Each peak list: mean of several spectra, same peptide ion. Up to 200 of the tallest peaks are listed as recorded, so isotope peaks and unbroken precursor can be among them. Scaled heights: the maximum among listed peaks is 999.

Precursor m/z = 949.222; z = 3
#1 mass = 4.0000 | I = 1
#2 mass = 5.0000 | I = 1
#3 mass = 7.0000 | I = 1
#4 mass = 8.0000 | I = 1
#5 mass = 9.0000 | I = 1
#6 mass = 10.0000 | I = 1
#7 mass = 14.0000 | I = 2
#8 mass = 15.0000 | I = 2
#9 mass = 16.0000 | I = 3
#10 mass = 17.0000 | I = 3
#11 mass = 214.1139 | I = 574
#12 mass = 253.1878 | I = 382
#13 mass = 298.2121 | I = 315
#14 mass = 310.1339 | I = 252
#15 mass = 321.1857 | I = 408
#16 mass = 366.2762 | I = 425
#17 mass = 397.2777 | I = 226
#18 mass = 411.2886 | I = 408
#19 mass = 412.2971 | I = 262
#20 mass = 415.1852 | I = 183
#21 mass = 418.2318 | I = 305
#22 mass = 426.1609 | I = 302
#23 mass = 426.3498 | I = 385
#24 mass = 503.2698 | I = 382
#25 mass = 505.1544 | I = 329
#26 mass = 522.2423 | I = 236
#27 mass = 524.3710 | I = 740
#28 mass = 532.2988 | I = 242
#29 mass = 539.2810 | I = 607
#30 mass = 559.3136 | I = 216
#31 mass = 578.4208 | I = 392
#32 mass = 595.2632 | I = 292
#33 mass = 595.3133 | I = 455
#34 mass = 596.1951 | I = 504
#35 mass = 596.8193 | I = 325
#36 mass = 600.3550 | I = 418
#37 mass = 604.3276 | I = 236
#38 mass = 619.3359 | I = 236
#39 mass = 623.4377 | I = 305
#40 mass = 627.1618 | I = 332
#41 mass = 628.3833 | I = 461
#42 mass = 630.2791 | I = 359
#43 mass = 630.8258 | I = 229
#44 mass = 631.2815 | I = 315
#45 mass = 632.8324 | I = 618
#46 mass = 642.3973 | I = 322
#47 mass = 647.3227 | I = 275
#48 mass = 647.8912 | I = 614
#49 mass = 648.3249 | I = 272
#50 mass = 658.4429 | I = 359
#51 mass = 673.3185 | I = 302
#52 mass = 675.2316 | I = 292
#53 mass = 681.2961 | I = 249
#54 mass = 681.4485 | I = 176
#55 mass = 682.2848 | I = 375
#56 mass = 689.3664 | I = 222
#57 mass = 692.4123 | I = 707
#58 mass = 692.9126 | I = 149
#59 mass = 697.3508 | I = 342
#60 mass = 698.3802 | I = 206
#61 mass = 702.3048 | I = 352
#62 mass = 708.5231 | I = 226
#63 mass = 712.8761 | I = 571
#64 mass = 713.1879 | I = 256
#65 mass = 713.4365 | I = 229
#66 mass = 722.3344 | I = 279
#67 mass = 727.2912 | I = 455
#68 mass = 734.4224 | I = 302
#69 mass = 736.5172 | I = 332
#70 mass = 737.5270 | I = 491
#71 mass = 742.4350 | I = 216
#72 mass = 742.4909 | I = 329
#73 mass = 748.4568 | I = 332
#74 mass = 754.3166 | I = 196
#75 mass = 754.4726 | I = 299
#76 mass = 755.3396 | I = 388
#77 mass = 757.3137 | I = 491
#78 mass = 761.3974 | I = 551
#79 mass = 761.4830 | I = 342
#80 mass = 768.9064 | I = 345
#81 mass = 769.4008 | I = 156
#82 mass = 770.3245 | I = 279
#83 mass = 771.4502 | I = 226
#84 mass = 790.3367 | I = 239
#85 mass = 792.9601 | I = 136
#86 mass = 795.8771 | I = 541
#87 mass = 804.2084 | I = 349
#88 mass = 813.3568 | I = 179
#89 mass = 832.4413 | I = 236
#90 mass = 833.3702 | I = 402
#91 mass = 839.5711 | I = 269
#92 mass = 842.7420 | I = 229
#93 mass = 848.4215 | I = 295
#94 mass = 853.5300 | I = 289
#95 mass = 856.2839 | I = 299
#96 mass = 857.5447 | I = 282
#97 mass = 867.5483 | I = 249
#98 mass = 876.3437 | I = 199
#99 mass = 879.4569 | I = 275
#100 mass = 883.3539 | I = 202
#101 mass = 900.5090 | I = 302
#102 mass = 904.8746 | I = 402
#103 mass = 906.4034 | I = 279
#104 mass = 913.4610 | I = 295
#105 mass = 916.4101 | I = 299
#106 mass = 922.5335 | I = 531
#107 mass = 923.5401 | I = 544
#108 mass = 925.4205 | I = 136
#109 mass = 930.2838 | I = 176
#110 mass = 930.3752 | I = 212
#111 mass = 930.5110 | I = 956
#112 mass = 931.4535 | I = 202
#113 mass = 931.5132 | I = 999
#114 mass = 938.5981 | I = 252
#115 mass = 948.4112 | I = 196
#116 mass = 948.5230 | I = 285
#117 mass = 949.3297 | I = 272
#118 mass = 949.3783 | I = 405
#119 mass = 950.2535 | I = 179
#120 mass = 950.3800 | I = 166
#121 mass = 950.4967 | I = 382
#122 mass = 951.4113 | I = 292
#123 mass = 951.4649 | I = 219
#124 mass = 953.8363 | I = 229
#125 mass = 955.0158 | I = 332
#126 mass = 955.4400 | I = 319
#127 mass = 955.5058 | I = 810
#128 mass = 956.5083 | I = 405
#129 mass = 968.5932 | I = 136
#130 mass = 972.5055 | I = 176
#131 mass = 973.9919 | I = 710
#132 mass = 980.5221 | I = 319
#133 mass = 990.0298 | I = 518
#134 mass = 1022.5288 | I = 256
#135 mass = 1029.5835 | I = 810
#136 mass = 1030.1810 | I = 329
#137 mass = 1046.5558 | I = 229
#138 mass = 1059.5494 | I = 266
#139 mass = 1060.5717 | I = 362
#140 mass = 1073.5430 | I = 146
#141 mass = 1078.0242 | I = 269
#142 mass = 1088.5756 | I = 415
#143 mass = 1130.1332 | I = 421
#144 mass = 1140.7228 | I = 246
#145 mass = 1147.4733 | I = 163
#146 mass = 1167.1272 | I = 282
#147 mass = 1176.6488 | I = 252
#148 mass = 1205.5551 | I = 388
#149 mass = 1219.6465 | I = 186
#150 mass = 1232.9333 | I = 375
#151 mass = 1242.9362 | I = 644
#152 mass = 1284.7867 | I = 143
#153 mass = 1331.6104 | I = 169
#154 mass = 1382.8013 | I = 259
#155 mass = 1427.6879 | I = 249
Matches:
1. AILIIVLMAPLYAISSFVGLLDIQGSK	0.99
Explained intensity: 16%
Bond coverage: 13 of 26
Peaks accounted for: 532.2988 [y5]; 647.3227 [y6]; 930.5110 [y9]; 1029.5835 [y10]; 1176.6488 [y11]; 990.0298 [y19++]; 298.2121 [b3]; 411.2886 [b4]; 524.3710 [b5]; 623.4377 [b6]; 736.5172 [b7]; 867.5483 [b8]; 938.5981 [b9]; 1382.8013 [b13]; 1046.5558 [y20-H2O++]; 708.5231 [a7]; 839.5711 [a8]; 931.5132 [y9 isotope]

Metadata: Organism of origin: Zea mays. Tandem mass spectra were obtained by CID.